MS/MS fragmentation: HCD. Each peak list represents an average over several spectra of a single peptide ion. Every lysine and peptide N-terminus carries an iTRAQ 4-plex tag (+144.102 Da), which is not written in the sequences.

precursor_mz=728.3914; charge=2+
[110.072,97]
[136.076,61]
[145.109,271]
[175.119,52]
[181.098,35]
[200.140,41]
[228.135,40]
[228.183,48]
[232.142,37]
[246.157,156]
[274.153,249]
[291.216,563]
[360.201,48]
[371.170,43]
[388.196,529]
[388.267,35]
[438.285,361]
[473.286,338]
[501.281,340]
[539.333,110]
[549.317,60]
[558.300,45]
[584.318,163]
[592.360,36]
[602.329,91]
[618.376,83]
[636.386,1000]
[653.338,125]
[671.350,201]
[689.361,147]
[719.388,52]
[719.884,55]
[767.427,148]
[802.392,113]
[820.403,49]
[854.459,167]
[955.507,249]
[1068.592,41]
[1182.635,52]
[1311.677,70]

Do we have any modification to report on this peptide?
No modifications to list.

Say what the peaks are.
291.22 = y1 +K; 438.29 = y2 +F; 539.33 = y3 +T; 636.39 = y4 +P; 767.43 = y5 +M; 854.46 = y6 +S; 955.51 = y7 +T; 1068.59 = y8 +I; 1182.64 = y9 +N; 274.15 = b1 +E; 388.20 = b2 +N; 501.28 = b3 +I; 602.33 = b4 +T; 689.36 = b5 +S; 820.40 = b6 +M; 618.38 = y4-H2O; 371.17 = b2-NH3; 584.32 = b4-H2O; 671.35 = b5-H2O; 802.39 = b6-H2O; 246.16 = a1; 360.20 = a2; 473.29 = a3; 719.39 = prec-H2O 2+; 719.88 = prec-NH3 2+; 200.14 = internal-NI-CO; 228.14 = internal-NI; 145.11 = cleaved tag

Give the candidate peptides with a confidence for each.
ENITSMPTFK
Estimated confidence: 99%
Next best: nothing close

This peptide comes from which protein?
Thioredoxin 1 (TRX1, Q7KQL8), residues 67 to 76.